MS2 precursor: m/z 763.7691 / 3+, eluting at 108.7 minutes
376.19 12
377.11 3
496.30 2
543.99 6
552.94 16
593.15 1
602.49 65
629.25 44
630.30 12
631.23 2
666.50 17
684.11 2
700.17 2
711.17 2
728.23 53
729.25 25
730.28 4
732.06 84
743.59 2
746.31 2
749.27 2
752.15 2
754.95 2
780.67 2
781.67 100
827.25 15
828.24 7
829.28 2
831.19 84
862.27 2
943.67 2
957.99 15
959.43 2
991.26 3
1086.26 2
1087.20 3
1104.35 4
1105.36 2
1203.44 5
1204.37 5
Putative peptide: not identified

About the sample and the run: Sample from Mus musculus. Protease used: trypsin. MS2 fragmentation method: CID. Fragment tolerance: 0.5 m/z.